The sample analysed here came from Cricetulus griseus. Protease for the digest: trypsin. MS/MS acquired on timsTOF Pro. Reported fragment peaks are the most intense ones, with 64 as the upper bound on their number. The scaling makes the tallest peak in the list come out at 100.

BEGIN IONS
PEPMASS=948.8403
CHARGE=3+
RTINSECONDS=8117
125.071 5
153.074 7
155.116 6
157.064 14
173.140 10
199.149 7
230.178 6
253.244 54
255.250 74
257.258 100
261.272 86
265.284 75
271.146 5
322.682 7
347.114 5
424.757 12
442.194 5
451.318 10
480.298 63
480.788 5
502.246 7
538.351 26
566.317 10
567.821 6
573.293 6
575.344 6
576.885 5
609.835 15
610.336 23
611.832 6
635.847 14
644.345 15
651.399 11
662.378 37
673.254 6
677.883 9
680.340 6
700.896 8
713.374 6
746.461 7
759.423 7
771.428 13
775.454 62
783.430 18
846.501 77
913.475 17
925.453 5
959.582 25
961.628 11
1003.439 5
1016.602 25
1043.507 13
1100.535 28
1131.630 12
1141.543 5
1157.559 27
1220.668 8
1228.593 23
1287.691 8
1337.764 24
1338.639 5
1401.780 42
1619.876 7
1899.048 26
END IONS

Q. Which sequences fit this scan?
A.
1. (+304.21)-AAQSIAIGDSSIVVAGGMENMSK(+304.21) | almost certain

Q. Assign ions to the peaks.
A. y1 at 451.318; y2 at 538.351; y4 at 783.430; y6 at 1043.507; y7 at 1100.535; y8 at 1157.559; y9 at 1228.593; b3 at 575.344; b4 at 662.378; b5 at 775.454; b6 at 846.501; b7 at 959.582; b8 at 1016.602; b9 at 1131.630; b11-H2O at 1287.691